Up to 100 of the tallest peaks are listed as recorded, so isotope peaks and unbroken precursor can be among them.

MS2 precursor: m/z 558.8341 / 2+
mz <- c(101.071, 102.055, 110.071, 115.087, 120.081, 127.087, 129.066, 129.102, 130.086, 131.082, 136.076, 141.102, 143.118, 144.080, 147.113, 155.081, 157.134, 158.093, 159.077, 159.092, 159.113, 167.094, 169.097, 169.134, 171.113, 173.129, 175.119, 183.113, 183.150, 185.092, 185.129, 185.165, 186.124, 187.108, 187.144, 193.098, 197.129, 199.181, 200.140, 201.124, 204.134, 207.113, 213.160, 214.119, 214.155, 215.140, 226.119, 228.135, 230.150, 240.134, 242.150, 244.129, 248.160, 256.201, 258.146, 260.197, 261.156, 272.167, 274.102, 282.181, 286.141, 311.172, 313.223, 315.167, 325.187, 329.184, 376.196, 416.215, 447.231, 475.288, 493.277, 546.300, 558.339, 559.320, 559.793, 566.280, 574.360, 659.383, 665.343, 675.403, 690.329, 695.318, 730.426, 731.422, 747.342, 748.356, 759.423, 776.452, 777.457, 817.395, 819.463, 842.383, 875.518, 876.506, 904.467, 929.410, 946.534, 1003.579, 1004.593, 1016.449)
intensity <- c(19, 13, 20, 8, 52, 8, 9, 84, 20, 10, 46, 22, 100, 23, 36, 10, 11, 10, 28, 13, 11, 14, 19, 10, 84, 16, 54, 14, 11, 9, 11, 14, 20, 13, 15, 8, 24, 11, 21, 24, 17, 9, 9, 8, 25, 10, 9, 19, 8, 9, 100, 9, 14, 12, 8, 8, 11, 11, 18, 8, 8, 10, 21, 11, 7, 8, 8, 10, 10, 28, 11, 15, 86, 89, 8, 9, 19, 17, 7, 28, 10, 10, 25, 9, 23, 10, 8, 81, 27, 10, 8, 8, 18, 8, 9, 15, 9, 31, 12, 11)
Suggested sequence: LGAVTTVNLTK [0.99]
PTMs: none | Formula: C49H89N13O16 | Explained intensity: 38% | Protein: N-acyl-aliphatic-L-amino acid amidohydrolase (ACY1, F6R8T8) | Protein positions: 245-255 | Measured neutral mass: 1115.654 Da | Residues whose order the peaks leave open: N8-L9
Interpreted peaks: 129.102 y1-H2O; 130.086 y1-NH3; 143.118 a2; 147.113 y1; 171.113 b2; 214.155 a3; 228.135 GAV internal; 230.150 y2-H2O; 242.150 b3; 248.160 y2; 311.172 NLT-H2O internal; 315.167 TVN internal; 329.184 NLT internal; 416.215 TTVN internal; 475.288 y4; 574.360 y5; 675.403 y6; 759.423 y7-NH3; 776.452 y7; 777.457 y7 M+1; 875.518 y8; 1003.579 y10

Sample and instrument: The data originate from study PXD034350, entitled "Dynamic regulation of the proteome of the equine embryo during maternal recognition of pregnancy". Derived from Equus caballus. Digestion: trypsin. MS instrument: Q Exactive HF | fragmentation: HCD.